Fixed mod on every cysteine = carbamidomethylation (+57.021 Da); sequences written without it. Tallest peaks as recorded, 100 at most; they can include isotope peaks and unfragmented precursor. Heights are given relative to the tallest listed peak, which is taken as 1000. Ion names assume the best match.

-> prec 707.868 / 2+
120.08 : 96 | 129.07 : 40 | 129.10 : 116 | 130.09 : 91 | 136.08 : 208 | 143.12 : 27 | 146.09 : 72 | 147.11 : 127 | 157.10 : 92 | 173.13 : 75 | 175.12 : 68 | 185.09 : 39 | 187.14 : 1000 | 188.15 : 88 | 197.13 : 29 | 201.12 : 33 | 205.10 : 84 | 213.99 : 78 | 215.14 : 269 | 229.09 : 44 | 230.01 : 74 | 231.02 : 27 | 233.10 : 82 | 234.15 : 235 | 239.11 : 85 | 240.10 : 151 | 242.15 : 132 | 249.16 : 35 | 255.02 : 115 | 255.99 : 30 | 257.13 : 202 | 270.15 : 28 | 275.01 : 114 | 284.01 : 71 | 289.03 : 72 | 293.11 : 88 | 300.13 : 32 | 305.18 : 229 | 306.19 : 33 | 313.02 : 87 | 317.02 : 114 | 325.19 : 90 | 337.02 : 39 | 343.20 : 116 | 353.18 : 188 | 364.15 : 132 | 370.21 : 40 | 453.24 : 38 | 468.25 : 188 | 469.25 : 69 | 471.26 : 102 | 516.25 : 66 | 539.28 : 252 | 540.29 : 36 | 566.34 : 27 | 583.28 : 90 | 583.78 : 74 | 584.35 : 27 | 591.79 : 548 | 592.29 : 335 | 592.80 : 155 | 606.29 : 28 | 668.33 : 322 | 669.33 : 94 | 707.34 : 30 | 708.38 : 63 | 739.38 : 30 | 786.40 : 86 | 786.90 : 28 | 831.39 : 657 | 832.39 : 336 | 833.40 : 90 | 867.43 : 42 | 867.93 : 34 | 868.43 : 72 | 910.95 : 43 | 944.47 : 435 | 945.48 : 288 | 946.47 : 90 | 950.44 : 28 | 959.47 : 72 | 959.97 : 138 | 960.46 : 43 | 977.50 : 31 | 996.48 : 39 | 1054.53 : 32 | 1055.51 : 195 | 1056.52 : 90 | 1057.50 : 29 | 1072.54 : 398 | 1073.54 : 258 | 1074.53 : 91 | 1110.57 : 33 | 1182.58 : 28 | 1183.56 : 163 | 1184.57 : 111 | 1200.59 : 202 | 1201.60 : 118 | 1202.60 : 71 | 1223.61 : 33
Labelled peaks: 187.14 a2; 831.39 y7; 591.79 y10-H2O^2+; 944.47 y8; 1072.54 y9; 832.39 y7 isotope; 592.29 y10-H2O^2+ isotope; 668.33 y6; 945.48 y8 isotope; 215.14 b2; 1073.54 y9 isotope; 539.28 y5; 234.15 y2; 305.18 y3; 136.08 Imm-Y; 257.13 internal QQ; 1200.59 y10; 1055.51 y9-NH3; 468.25 y4; 1183.56 y10-NH3; 592.80 y10-H2O^2+ 2nd isotope; 364.15 internal YEA; 242.15 internal LQ; 147.11 y1; 1201.60 y10 isotope; 129.10 y1-H2O; 343.20 b3; 1184.57 y10-NH3 isotope; 471.26 b4; 669.33 y6 isotope; 130.09 y1-NH3; 1056.52 y9-NH3 isotope; 833.40 y7 2nd isotope; 325.19 b3-H2O; 293.11 internal YE; 188.15 a2 isotope; 1202.60 y10 2nd isotope; 469.25 y4 isotope; 370.21 internal LQQ; 453.24 b4-H2O; 540.29 y5 isotope; 306.19 y3 isotope; 1054.53 y9-H2O; 197.13 b2-H2O; 1182.58 y10-H2O
Peptide call: TLQQLYEAYASK
Confidence: 0.99
PTMs: none | Calculated mass: 1413.7140 Da | Cleavages seen: 10 of 11

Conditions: Source organism: Homo sapiens. Proteins were proteolysed with trypsin. Fragmentation was carried out by HCD.